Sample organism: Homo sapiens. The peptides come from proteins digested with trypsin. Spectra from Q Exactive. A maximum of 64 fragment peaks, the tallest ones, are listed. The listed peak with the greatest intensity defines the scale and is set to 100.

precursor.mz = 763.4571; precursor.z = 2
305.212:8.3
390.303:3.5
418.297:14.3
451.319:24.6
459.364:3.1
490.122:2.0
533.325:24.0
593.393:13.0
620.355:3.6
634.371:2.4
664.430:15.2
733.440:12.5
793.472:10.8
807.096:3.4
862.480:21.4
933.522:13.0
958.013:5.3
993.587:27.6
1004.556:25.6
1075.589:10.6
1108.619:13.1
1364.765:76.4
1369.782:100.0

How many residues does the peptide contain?
Residue count: 9.

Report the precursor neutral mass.
From (m/z − 1.00728) × 2 we get 1524.900 Da.

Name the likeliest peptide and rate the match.
[TMTpro]-LDSLEAAAK[TMTpro]
Reliability: secure

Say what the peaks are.
305.212  cleaved tag
390.303  a_1
418.297  b_1
451.319  y_1
533.325  b_2
593.393  y_3
620.355  b_3
664.430  y_4
733.440  b_4
793.472  y_5
862.480  b_5
933.522  b_6
993.587  y_7
1004.556  b_7
1075.589  b_8
1108.619  y_8

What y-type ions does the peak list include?
y1, y3, y4, y5, y7 and y8.